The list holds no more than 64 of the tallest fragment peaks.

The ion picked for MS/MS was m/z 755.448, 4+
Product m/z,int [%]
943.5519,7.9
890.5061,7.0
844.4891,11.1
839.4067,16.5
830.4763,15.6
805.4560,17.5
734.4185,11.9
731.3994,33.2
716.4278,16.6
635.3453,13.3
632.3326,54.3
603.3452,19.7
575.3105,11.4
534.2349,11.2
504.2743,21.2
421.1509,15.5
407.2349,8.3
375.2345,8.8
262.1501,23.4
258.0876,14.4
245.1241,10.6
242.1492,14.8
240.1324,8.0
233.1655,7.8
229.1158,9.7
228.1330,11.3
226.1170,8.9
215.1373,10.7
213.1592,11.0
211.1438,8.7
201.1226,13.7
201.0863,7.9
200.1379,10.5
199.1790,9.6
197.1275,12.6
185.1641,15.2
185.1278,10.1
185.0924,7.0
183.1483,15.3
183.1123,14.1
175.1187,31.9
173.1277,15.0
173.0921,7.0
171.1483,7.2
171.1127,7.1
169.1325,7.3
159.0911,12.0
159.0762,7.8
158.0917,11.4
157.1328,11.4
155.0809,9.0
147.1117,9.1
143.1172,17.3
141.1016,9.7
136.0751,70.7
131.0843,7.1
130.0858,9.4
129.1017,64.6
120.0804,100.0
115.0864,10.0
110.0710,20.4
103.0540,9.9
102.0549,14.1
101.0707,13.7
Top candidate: KIYKFIQKVPIPC[+57.0215]YLIALVVGALESR
Assignment confidence: highly likely, 90%
Molecular formula: C144H236N34O34S
Theoretical neutral mass: 3017.7504 Da
From protein: Leukotriene A-4 hydrolase (LTA4H, P09960)
Measured neutral mass: 3017.763 Da
Interpreted peaks: Q immonium at 101.0707, E immonium at 102.0549, F immonium at 120.0804, Y immonium at 136.0751, y1-NH3 at 158.0917, y1 at 175.1187, internal VGA at 228.1330, internal GAL at 242.1492, y2-NH3 at 245.1241, y2 at 262.1501, internal PC[+57.0215]Y at 421.1509, y4 at 504.2743, internal IPC[+57.0215]Y at 534.2349, y5 at 575.3105, y6 at 632.3326, y7 at 731.3994, y8 at 830.4763, y9 at 943.5519

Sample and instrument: Species: Homo sapiens. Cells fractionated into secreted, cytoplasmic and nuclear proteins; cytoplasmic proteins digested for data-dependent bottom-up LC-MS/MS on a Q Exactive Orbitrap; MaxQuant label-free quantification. Sample details: strain: HUVEC (primary human umbilical vein endothelial cells); material: endothelial cells; extract: cytoplasmic protein fraction; treatment: untreated control; method: Q Exactive, data-dependent acquisition, label-free. Digestion of the proteins employed trypsin. Ion dissociation was performed by HCD.